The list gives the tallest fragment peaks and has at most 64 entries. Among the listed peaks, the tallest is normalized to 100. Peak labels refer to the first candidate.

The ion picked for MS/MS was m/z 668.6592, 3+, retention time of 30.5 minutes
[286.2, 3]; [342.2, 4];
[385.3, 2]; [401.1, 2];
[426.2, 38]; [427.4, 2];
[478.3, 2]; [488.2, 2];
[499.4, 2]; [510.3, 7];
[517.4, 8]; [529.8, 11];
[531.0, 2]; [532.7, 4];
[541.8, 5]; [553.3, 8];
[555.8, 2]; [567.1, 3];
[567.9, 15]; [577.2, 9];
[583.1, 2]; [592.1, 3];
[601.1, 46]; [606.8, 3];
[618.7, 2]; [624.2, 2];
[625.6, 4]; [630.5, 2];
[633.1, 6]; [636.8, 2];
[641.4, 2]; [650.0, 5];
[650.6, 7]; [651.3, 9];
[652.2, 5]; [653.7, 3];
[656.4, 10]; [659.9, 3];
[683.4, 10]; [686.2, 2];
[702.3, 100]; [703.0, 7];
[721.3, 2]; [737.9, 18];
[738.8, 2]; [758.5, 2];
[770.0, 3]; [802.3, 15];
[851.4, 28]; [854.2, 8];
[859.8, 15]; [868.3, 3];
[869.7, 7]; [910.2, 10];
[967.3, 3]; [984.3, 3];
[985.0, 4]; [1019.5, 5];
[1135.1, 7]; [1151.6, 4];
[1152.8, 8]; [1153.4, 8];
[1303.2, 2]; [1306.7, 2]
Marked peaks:
683.4  y7
342.2  y7 2+
851.4  y9 +PA
426.2  y9 2+
1019.5  y11 +PA
510.3  y11 2+
567.9  y12 2+ +D
653.7  y14 2+ +AT
702.3  y15 2+ +P
737.9  y16 2+ +A
859.8  y18 2+ +DE
910.2  y19 2+ +T
286.2  b3 +[Acetyl]-AAT
401.1  b4 +D
529.8  b5 +E
601.1  b6 +A
541.8  b11 2+
1153.4  b12 +A
577.2  b12 2+
583.1  b6-H2O
967.3  b10-H2O
802.3  y17 2+ or b17 2+
Top hit: [Acetyl]-AATDEAPATDPAPAPSPSPAK, confident, 99%
PTMs: acetylation on the N-terminus | Monoisotopic mass: 2002.9484 Da | Share of listed intensity explained: 68% | Bond coverage: 11 of 20

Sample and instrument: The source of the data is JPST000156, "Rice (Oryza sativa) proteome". Organism: Oryza sativa. Enzyme: trypsin. Fragment spectra were generated by CID and measured on LTQ Orbitrap. Fragments were measured at unit resolution, so match them within 0.5 m/z.